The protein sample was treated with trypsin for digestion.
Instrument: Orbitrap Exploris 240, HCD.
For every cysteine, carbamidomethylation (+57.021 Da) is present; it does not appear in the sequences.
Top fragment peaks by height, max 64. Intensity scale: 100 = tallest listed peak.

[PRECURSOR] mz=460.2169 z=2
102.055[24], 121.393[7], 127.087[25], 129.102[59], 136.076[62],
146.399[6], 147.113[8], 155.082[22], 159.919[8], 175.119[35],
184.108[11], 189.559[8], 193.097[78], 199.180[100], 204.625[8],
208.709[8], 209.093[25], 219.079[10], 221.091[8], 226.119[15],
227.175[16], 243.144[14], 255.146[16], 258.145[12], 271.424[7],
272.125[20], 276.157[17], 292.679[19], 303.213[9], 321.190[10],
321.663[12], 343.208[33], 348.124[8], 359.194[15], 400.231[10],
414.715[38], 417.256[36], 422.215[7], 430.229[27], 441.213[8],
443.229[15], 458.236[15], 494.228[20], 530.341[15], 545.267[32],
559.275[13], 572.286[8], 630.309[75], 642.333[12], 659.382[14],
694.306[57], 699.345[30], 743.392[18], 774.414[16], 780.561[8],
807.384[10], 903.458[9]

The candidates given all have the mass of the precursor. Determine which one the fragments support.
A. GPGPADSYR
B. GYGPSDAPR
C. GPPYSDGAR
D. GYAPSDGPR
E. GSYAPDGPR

Which one? B, GYGPSDAPR. How many b and y ions does each candidate match? 2 for A, 7 for B, 2 for C, 3 for D and 1 for E.

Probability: 0.99
Peaks accounted for: 175.119 is y1 | 343.208 is y3 | 458.236 is y4 | 545.267 is y5 | 321.663 is y6 2+ | 699.345 is y7 | 221.091 is b2 | 255.146 is y2-NH3 | 441.213 is y4-NH3 | 193.097 is a2 | 136.076 is imm Y